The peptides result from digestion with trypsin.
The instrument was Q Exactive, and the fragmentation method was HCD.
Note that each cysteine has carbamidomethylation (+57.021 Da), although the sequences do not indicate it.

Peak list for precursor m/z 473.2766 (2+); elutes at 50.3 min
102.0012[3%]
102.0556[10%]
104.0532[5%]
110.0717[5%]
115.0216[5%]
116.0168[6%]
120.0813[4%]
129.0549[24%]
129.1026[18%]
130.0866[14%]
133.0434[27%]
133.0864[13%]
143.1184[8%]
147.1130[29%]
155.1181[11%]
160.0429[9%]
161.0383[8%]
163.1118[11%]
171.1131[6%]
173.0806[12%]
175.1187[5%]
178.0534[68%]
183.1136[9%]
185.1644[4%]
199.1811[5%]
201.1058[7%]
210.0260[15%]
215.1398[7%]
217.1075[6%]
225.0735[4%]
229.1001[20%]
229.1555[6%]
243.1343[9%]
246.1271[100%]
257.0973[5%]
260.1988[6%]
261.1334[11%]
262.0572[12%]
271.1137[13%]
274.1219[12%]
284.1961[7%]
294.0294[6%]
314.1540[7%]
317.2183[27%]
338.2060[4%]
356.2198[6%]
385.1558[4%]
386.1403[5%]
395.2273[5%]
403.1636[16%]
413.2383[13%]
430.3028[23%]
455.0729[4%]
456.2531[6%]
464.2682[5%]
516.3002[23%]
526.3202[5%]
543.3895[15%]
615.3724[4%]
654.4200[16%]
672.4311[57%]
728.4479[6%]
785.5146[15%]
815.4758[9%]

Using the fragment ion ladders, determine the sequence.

The precursor's neutral mass is 944.539 Da, given m/z 473.2766 and charge 2+.

Series: y; read from: C-terminus; start: water plus a proton (19.018):
y1 147.1130: +128.0952 = K
y2 260.1988: +113.0858 = L/I
y3 317.2183: +57.0195 = G
y4 430.3028: +113.0845 = L/I
y5 543.3895: +113.0867 = L/I
y6 672.4311: +129.0416 = E
y7 785.5146: +113.0835 = L/I
Gap between the last y ion and the whole peptide (MH+): 160.03 = C(+57.02)

b series, N-terminal end first, starting from the mass of a proton (1.007):
b2 274.1219: +273.1146 = a gap, perhaps C(+57.02) + L/I, or S + W
b3 403.1636: +129.0417 = E

matched_peptide = CLEILGIK; calculated_mass = 944.536 Da. Caveat: nothing in these steps tells L from I.

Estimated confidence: 0.99
Peaks accounted for: a2 246.1271 | y6 672.4311 | y1 147.1130 | a1 133.0434 | y3 317.2183 | y4 430.3028 | y1-H2O 129.1026 | y6-H2O 654.4200 | b3 403.1636 | y5 543.3895 | y7 785.5146 | y1-NH3 130.0866 | internal EILG 413.2383 | b2 274.1219 | immonium E 102.0556 | internal LE 243.1343 | internal LG-CO 143.1184 | internal LE-CO 215.1398 | internal ILG 284.1961 | y2 260.1988 | internal LEI 356.2198 | internal LG 171.1131 | precursor-H2O²⁺ 464.2682 | internal LEI-H2O 338.2060 | b3-H2O 385.1558